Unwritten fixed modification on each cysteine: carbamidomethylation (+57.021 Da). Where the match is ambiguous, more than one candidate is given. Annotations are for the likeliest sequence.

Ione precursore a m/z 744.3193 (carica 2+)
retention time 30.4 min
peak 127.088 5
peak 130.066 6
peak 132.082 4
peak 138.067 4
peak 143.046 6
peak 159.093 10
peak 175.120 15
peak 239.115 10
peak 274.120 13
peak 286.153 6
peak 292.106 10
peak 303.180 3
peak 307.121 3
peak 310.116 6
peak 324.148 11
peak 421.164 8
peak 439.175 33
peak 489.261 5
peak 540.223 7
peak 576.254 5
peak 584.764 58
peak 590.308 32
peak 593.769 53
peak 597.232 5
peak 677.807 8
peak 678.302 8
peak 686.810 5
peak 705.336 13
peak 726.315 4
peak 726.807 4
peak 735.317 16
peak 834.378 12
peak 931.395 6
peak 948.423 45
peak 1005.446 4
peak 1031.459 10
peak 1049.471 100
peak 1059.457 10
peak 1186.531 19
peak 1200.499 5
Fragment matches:
m/z 175.12: y1
m/z 303.18: y2
m/z 489.26: y3
m/z 590.31: y4
m/z 705.34: y5
m/z 834.38: y6
m/z 948.42: y7
m/z 1049.47: y8
m/z 1186.53: y9
m/z 593.77: y9 2+
m/z 686.81: y10 2+
m/z 439.18: b3
m/z 540.22: b4
m/z 286.15: y2-NH3
m/z 931.40: y7-NH3
m/z 1031.46: y8-H2O
m/z 584.76: y9-H2O 2+
m/z 677.81: y10-H2O 2+
m/z 678.30: y10-NH3 2+
m/z 421.16: b3-H2O
m/z 274.12: a2
m/z 735.32: precursor-H2O 2+
m/z 239.12: int HT
m/z 324.15: int WH
m/z 159.09: imm. W
Peptide candidates:
1. DWHTNEDTWQR, confident
Modifications: none | Chemical formula: C64H86N20O22 | Monoisotopic mass: 1486.6226 Da | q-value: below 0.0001 | Stretches of unproven order: none

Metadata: Enzymatic digestion was performed using trypsin. The instrument in this experiment was Orbitrap Exploris 480; ions were fragmented by HCD.